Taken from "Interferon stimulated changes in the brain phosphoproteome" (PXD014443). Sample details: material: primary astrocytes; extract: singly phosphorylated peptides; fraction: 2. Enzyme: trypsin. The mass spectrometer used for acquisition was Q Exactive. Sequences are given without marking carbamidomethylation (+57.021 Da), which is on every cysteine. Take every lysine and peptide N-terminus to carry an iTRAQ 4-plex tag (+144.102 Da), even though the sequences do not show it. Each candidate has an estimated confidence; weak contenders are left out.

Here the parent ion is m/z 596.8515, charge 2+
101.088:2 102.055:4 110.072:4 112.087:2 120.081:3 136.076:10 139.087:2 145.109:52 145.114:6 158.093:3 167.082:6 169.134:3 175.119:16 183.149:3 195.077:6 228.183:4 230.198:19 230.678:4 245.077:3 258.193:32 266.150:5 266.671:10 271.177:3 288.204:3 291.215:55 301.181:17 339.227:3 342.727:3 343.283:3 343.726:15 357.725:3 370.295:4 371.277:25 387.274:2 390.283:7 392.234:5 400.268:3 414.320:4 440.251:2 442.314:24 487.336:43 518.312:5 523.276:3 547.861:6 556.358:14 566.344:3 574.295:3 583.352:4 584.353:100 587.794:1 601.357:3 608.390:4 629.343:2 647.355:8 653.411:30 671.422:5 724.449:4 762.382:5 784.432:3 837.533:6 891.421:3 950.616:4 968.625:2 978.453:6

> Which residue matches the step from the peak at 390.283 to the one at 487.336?
The gap is 97.053, which matches proline (P), residue mass 97.053.

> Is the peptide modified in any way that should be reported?
Yes (phosphorylation on S5).

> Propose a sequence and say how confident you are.
IIAPS[Phospho]PVK
Match confidence: 0.99
Alternative assignments: none

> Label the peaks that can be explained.
- y1, 291.215
- y2, 390.283
- y3, 487.336
- b1, 258.193
- b2, 371.277
- b3, 442.314
- y4-H3PO4, 556.358
- y5-H3PO4, 653.411
- y6-H3PO4, 724.449
- y7-H3PO4, 837.533
- b5-H3PO4, 608.390
- a1, 230.198
- a2, 343.283
- a3, 414.320
- p-H3PO4++, 547.861
- whole tag, 145.109

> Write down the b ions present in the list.
b1, b2 and b3.

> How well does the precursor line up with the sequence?
The computed m/z is 596.8509; the error is therefore +1.0 ppm.

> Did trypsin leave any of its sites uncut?
No site was missed.